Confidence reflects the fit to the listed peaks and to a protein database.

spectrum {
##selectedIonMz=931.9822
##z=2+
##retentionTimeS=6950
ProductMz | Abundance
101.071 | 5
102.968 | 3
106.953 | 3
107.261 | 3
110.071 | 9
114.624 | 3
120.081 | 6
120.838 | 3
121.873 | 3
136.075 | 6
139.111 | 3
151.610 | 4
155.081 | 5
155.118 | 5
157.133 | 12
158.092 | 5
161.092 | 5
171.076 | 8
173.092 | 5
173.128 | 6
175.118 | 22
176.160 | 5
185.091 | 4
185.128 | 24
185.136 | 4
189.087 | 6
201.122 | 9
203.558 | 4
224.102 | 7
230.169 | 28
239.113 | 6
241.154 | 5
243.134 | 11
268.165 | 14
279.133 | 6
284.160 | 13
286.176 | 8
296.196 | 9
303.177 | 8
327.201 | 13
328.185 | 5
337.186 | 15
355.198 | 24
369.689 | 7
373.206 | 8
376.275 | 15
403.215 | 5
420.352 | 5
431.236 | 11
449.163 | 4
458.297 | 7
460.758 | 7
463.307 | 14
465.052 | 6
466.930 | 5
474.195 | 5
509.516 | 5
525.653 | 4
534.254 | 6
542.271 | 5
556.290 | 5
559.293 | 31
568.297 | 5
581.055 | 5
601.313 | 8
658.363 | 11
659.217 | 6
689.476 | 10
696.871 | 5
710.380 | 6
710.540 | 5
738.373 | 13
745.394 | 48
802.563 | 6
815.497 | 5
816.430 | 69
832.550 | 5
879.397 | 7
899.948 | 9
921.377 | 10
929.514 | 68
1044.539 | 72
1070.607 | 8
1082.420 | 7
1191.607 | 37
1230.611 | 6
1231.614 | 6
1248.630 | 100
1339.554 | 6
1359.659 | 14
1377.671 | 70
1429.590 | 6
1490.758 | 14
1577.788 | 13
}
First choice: LATSLEGFDIASVQQQR
Posterior probability: 99%
PTMs: none
Calculated mass: 1861.9534 Da
Cleavages seen: 15 of 16
Taxon: Felis catus
Order not shown by the fragments: L1-A2
Fragment annotation: {"y11": 1248.630, "y9": 1044.539, "y12": 1377.671, "y7": 816.430, "y8": 929.514, "y6": 745.394, "y10": 1191.607, "y4": 559.293, "b4-H2O": 355.198, "b2": 185.128, "y1": 175.118, "y13": 1490.758, "y12-H2O": 1359.659, "b3-H2O": 268.165, "y14": 1577.788, "a2": 157.133, "y5": 658.363, "y3": 431.236, "int(LE)": 243.134, "int(SL)": 201.122, "int(TS-H2O)": 171.076, "b4": 373.206, "y2": 303.177, "b3": 286.176, "int(SL-CO)": 173.128, "int(TS)": 189.087, "y11-NH3": 1231.614, "imm. F": 120.081, "y11-H2O": 1230.611, "imm. Q": 101.071, "int(AT-H2O)": 155.081, "int(TS-CO)": 161.092, "int(AT)": 173.092, "y1-NH3": 158.092, "y4-NH3": 542.271, "int(EGFD)": 449.163}

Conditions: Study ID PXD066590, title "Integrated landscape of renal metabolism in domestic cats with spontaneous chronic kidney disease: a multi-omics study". The biological material was derived from Felis catus. The sample: material: kidney cortex. The digest was prepared with trypsin. These spectra were measured on Orbitrap Fusion Lumos.